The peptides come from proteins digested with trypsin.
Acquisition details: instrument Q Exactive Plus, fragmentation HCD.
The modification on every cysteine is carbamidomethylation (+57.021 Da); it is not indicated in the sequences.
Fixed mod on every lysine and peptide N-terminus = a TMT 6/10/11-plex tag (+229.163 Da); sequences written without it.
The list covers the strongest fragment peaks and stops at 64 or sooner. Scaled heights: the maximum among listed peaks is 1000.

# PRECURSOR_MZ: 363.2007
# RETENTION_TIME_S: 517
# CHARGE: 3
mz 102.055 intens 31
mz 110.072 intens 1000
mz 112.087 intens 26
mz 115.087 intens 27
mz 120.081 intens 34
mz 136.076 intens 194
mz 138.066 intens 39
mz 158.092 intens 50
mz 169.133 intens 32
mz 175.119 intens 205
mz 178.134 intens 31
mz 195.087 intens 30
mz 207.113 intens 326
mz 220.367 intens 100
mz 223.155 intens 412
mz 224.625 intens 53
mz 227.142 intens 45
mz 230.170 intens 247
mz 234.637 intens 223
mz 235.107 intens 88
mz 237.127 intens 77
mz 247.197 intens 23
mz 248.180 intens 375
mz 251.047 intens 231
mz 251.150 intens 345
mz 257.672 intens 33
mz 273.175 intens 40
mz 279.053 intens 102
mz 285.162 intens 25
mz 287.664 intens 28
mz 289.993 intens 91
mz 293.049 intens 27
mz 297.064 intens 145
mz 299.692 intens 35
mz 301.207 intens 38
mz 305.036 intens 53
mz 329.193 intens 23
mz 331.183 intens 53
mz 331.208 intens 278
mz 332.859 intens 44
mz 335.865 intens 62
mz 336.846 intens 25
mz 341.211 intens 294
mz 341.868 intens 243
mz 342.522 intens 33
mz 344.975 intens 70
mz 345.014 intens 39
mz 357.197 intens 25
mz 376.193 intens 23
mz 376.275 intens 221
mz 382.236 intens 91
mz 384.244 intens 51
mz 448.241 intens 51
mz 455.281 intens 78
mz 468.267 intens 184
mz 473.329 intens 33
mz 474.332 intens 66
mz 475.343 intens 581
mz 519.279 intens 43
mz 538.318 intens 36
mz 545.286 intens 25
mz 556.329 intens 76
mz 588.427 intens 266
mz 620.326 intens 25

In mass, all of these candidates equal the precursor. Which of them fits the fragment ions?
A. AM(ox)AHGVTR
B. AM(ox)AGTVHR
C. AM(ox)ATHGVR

AM(ox)ATHGVR, listed as C.

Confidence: 99%
Interpreted peaks:
175.12,y1
331.21,y3
468.27,y4
234.64,y4++
285.16,y5++
301.21,b1
448.24,b2
519.28,b3
620.33,b4
158.09,y1-NH3
384.24,b2-CH4SO
455.28,b3-CH4SO
556.33,b4-CH4SO
341.87,parent-CH4SO+++
357.20,parent-H2O+++
110.07,immonium H
112.09,immonium R-NH3
230.17,tag ion